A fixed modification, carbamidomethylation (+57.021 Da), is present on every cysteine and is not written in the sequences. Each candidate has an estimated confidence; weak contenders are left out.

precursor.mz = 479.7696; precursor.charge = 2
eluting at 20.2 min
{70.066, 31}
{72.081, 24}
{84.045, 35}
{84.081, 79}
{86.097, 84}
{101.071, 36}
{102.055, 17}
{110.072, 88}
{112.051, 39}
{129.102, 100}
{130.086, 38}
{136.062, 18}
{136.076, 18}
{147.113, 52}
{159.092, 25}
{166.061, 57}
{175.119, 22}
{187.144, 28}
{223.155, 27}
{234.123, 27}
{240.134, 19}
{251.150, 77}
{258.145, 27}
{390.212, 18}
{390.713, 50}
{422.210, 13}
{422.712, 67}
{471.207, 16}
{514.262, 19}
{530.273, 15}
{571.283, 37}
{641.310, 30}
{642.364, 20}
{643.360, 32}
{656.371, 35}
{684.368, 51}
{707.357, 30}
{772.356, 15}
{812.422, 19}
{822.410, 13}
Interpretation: LREDGIQK
Reliability: leaning, 80%
Not ruled out: SAVQQVAQK (doubtful, 15%)
Another sequence also explains some of the peaks.
Precursor neutral mass: 957.525 Da
Peak identities (best match):
* 84.045 = immonium E-H2O
* 84.081 = immonium K-NH3
* 86.097 = immonium L/I
* 101.071 = immonium Q
* 102.055 = immonium E
* 129.102 = y1-H2O
* 130.086 = y1-NH3
* 147.113 = y1
* 258.145 = y2-NH3
* 514.262 = b4
* 571.283 = b5
* 656.371 = a6
* 684.368 = b6
* 812.422 = b7

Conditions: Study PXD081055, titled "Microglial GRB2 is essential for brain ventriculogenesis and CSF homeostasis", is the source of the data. The sample under study is from Mus musculus. Sample details: material: whole brain; genotype: microglia-specific Grb2 knockout (Cx3cr1-Cre Grb2 fl/fl); health: hydrocephalus. Proteolysis: trypsin. Setup: Q Exactive Plus, HCD.